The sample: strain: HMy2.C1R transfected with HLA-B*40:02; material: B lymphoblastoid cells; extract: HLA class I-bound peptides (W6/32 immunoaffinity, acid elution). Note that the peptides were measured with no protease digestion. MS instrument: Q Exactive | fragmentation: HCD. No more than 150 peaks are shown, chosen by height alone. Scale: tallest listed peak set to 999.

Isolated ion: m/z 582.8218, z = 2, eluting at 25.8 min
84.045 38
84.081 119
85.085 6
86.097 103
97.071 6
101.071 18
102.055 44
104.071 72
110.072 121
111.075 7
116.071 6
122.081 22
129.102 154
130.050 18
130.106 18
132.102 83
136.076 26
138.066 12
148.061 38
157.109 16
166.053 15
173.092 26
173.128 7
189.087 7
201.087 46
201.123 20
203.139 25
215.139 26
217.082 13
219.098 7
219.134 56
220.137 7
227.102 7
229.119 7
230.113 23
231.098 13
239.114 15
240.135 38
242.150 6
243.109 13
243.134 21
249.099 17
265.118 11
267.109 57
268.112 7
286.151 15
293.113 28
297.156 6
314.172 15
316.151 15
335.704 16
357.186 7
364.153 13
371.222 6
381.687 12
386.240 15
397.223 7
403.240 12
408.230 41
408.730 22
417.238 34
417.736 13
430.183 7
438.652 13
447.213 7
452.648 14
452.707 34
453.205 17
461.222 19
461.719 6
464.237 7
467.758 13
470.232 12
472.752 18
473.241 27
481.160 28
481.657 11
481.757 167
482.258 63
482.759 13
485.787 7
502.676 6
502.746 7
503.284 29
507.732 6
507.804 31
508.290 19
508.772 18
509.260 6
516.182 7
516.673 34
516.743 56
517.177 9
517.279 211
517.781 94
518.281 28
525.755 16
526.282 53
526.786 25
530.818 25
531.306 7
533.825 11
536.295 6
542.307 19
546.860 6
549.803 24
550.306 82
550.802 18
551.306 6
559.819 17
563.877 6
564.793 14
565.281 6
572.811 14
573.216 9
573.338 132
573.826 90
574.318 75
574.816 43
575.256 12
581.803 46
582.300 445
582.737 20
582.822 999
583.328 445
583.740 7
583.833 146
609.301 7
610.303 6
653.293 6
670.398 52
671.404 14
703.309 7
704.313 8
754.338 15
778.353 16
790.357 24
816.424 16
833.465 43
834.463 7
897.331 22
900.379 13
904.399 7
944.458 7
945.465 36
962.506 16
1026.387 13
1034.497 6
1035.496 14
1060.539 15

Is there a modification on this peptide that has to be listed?
No.

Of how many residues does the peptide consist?
It contains 9 residues.

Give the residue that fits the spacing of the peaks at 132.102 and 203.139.
The distance between the peaks is 71.037, which fits the residue mass of alanine (A), 71.037.

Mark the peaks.
y1 132.10
y2 203.14
b2 286.15
b4 542.31
b5 670.40
b5++ 335.70
b6 833.47
b6++ 417.24
b7 962.51
b7++ 481.76
b8++ 517.28
y3-H2O 314.17
b3-NH3 397.22
b6-H2O++ 408.23
b7-H2O++ 472.75
b7-NH3++ 473.24
prec++ 582.82
int YEA 364.15
imm. E-H2O 84.05
imm. K-NH3 84.08
imm. L/I 86.10
imm. Q 101.07
imm. E 102.06
imm. Y 136.08
imm. K-NH3 isotope 85.09
b6-H2O++ isotope 408.73
b6++ isotope 417.74
b7++ isotope 482.26
b7++ 2nd isotope 482.76
b8++ isotope 517.78
b8++ 2nd isotope 518.28
prec++ isotope 583.33
prec++ 2nd isotope 583.83
b5 isotope 671.40
b6 isotope 834.46

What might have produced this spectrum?
REKQKYEAL (confidence 0.99)

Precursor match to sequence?
Calc. m/z 582.8222, error -0.7 ppm.